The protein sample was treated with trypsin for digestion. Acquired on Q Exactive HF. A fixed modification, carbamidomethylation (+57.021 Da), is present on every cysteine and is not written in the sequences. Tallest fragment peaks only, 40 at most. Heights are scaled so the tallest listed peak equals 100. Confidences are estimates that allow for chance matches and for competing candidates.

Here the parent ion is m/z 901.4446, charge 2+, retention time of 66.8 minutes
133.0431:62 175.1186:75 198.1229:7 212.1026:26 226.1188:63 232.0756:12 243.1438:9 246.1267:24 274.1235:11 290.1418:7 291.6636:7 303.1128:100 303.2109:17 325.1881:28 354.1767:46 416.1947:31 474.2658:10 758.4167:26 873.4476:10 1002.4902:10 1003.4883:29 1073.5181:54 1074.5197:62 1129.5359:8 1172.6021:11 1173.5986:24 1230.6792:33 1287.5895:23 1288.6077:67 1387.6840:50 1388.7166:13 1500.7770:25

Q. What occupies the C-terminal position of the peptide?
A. R (arginine).

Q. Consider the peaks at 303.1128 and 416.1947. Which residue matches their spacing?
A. Spacing 113.0819 -> leucine or isoleucine (L/I), residue mass 113.0841.

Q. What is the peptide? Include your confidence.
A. AACIVDVAEDGQVAIDR
Confidence: 99%

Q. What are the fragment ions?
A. y1 (175.1186) | y2 (290.1418) | y4 (474.2658) | y7 (758.4167) | y8 (873.4476) | y9 (1002.4902) | y10 (1073.5181) | y11 (1172.6021) | b3 (303.1128) | b4 (416.1947) | immonium C(cam) (133.0431) | y10 13C (1074.5197)

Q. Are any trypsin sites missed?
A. No missed cleavages.

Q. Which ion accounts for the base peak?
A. Ion: b3. m/z: 303.1128. Corresponds to the first 3 residues (AAC), charge 1+.